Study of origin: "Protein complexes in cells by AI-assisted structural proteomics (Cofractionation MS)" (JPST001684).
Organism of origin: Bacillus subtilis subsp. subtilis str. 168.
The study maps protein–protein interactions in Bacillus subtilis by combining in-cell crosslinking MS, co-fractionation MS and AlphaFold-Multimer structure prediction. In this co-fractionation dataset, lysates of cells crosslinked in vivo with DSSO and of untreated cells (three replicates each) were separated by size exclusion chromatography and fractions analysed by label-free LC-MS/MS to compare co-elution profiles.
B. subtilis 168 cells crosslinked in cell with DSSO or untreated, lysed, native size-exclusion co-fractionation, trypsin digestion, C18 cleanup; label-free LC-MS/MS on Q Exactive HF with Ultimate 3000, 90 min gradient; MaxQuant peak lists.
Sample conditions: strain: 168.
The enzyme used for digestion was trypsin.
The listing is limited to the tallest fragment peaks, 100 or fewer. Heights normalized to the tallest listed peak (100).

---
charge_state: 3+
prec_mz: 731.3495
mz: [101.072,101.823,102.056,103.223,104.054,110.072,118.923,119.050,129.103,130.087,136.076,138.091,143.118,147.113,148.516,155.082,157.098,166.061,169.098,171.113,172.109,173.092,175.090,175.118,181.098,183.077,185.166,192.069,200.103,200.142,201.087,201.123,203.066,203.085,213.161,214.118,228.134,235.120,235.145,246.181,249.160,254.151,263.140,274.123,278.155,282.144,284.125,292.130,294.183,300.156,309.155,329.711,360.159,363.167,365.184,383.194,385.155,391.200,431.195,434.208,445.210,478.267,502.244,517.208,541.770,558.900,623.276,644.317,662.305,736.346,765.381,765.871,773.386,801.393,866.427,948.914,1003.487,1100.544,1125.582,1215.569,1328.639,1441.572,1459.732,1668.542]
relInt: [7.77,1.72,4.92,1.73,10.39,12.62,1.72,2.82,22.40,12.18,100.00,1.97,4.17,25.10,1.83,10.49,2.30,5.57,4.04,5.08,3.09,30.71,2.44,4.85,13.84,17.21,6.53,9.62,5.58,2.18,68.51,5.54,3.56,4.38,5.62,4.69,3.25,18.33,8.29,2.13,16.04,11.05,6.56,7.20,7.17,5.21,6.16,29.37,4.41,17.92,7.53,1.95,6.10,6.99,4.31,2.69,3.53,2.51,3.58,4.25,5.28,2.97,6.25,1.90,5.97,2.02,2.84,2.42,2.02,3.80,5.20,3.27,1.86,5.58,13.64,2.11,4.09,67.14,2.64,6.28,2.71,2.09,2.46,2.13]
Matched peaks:
mz,ion
136.076,immonium Y
201.087,b2+
1100.544,y10+
173.092,a2+
292.130,internal YQ
147.113,y1+
129.103,y1-H2O+
235.120,internal PH
300.156,b3+
183.077,b2-H2O+
866.427,y8+
110.072,immonium H
130.087,y1-NH3+
104.054,immonium M
235.145,internal VY-CO
101.072,immonium Q
274.123,internal AAM
278.155,y2+
363.167,internal YQA
263.140,internal VY
1215.569,y11+
502.244,y9++
360.159,internal MLD
541.770,y10-H2O++
801.393,y15++
200.103,internal QA
201.123,internal LS
445.210,b4-H2O+
282.144,b3-H2O+
765.381,y7+
171.113,internal AV
102.056,a1+
203.085,internal AM
365.184,y3+
143.118,internal AV-CO
1003.487,y9+
431.195,internal AMLD
765.871,y14++
172.109,internal QA-CO
478.267,y4+
623.276,internal PHTSAE
1328.639,y12+
383.194,y7++
391.200,internal VYQ
175.090,internal AM-CO
662.305,b6+
Leading candidate: EAVYQAAMLDPHTSAELSMK
Confidence in the match: almost certain, 99%
Other candidates: none
Mods: none
Chemical formula: C94H150N24O32S2
Precursor mass error: -1.0 ppm
Explained intensity: 78%
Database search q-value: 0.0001
Protein match: Alpha-galactosidase (melA, O34645)
Taxon: Bacillus subtilis